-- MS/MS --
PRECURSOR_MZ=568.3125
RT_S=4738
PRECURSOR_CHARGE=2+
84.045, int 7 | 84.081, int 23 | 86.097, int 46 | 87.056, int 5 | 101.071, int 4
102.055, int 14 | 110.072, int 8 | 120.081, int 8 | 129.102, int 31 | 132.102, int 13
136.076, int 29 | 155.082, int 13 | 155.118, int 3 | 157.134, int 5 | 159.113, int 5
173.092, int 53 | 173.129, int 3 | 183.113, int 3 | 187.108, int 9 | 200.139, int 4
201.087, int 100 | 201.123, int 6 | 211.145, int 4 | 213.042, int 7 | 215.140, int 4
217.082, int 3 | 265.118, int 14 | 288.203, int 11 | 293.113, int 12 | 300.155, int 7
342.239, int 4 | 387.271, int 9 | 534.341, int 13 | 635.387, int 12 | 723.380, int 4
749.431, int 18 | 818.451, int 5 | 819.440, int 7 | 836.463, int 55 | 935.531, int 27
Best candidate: AEVSNTFVRL (high)
Modifications: none | Formula: C50H82N14O16 | Calculated monoisotopic mass: 1134.6033 Da | Precursor error: +6.3 ppm | Intensity explained: 70% | Cleavages seen: 8 of 9 | From protein: DNA-directed RNA polymerase III subunit RPC3 (POLR3C, Q9BUI4) | Measured neutral mass: 1134.610 Da
Assignments:
132.10	y1+
288.20	y2+
387.27	y3+
534.34	y4+
635.39	y5+
749.43	y6+
836.46	y7+
935.53	y8+
201.09	b2+
300.16	b3+
818.45	y7-H2O+
819.44	y7-NH3+
173.09	a2+
159.11	int(VS-CO)
187.11	int(VS)
84.05	imm(E-H2O)
86.10	imm(L/I)
87.06	imm(N)
102.06	imm(E)
120.08	imm(F)

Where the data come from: The origin of the sample is Homo sapiens. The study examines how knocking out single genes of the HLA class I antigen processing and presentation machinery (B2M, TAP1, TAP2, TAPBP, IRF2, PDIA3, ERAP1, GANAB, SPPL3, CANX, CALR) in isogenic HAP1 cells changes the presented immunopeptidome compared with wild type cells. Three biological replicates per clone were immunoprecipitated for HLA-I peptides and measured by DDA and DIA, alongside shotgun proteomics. Sample details: strain: HAP1; material: cultured cells; extract: HLA class I immunopeptides (W6/32 immunoprecipitation). These peptides were analyzed without prior protease digestion. The instrument was Q Exactive HF, and the fragmentation method was HCD.